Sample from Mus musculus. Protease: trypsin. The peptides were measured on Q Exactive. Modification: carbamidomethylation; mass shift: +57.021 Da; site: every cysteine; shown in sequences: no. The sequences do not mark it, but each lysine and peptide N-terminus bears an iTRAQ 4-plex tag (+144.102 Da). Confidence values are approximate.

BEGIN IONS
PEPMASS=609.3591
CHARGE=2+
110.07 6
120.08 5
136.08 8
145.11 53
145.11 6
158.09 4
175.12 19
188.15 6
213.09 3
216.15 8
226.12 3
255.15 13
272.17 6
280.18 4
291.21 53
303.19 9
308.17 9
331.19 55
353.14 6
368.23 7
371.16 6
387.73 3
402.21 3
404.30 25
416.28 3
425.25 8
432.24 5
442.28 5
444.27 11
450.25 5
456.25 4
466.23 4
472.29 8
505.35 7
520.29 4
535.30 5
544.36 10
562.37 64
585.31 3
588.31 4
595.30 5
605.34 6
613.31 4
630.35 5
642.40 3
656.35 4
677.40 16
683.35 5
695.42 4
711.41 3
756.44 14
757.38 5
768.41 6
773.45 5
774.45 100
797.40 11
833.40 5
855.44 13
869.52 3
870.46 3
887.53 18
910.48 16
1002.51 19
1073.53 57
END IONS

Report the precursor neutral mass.
The calculation (m/z − 1.00728) × 2 returns 1216.704 Da.

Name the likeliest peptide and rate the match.
WLPN[+0.9840]GTLK
Confidence: confident, 99%

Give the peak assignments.
291.21 -> y_1 +K; 404.30 -> y_2 +L; 505.35 -> y_3 +T; 562.37 -> y_4 +G; 677.40 -> y_5 +N[+0.9840]; 774.45 -> y_6 +P; 387.73 -> y_6 2+; 887.53 -> y_7 +L; 331.19 -> b_1 +W; 444.27 -> b_2 +L; 656.35 -> b_4 +PN[+0.9840]; 544.36 -> y_4-H2O; 756.44 -> y_6-H2O; 869.52 -> y_7-H2O; 797.40 -> b_6-NH3; 910.48 -> b_7-NH3; 303.19 -> a_1; 416.28 -> a_2; 213.09 -> internal PN[+0.9840]; 371.16 -> internal PN[+0.9840]GT; 145.11 -> tag ion

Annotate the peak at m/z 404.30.
The ion y_2 gives the peak at m/z 404.30; it corresponds to the last 2 residues (LK), charge 1+.

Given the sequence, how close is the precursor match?
The error is -1.9 ppm relative to the theoretical m/z of 609.3602.